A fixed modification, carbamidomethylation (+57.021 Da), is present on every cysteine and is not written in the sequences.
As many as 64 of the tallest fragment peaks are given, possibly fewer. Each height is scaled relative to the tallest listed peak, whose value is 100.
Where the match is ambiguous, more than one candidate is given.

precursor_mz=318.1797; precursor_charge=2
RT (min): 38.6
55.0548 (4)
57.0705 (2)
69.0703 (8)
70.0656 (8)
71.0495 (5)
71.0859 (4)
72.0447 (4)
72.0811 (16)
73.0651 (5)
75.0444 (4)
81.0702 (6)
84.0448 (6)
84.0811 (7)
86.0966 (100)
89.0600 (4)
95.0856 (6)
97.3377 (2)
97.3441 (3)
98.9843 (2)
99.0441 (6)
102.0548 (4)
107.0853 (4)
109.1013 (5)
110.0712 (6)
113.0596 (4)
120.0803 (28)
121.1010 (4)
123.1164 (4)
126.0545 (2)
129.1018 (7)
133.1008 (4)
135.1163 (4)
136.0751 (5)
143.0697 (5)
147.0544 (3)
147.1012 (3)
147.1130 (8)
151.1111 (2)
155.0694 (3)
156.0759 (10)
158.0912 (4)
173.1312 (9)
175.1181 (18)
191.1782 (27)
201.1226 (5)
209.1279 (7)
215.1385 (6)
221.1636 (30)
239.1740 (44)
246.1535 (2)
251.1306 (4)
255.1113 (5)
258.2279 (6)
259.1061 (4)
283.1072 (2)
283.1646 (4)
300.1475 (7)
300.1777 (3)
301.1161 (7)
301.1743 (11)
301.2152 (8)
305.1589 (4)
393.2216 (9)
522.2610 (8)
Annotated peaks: 147.1130 = y1 +K, 522.2610 = y6, 129.1018 = y1-H2O, 84.0811 = imm. K-NH3, 86.0966 = imm. L/I, 120.0803 = imm. F
Match: LGGGGFK (prob. 80%); or none of these (prob. 20%)
Neutral mass: 634.345 Da

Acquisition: The sample originates from Sus scrofa domesticus. The enzyme used for digestion was trypsin. Mass spectrometer Q Exactive, fragmentation HCD.